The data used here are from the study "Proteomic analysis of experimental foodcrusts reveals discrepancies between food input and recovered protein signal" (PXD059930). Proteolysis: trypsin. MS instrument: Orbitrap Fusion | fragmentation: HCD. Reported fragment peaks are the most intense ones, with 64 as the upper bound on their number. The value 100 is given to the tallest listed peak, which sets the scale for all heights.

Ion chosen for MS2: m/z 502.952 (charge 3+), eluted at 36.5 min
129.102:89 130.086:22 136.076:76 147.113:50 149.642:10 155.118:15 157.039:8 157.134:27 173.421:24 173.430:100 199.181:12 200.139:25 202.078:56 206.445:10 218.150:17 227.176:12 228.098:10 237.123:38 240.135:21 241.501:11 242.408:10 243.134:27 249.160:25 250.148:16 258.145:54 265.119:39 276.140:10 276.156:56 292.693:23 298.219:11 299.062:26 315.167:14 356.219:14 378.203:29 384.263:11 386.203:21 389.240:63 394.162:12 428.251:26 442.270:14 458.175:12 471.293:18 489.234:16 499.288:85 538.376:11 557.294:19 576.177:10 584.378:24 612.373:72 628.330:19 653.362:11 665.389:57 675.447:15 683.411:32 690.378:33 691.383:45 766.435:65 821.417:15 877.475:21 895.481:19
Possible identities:
1. LAKADIETYLLEK [very high, 99%]
Mods: none
Share of listed intensity explained: 62%
Backbone bonds with an ion: 8 of 12
Ions assigned: 147.113 is y1 +K, 276.156 is y2 +E, 389.240 is y3 +L, 665.389 is y5 +YL, 766.435 is y6 +T, 895.481 is y7 +E, 384.263 is b4, 499.288 is b5 +D, 250.148 is b5++, 612.373 is b6 +I, 129.102 is y1-H2O, 130.086 is y1-NH3, 258.145 is y2-H2O, 877.475 is y7-H2O, 157.134 is a2, 471.293 is a5, 584.378 is a6, 199.181 is internal-LL-CO, 227.176 is internal-LL, 237.123 is internal-TY-CO, 243.134 is internal-IE, 265.119 is internal-TY, 315.167 is internal-KAD, 356.219 is internal-LLE, 378.203 is internal-TYL, 386.203 is internal-AKAD, 394.162 is internal-ETY, 428.251 is internal-KADI, 136.076 is imm(Y)
Likely interfering peptide: KAEIGIAMGSGTAVAK, charge 3, m/z 501.95; its peaks: 200.139 is b2, 218.150 is y2, 442.270 is b4, 683.411 is b7, 690.378 is y8, 821.417 is y9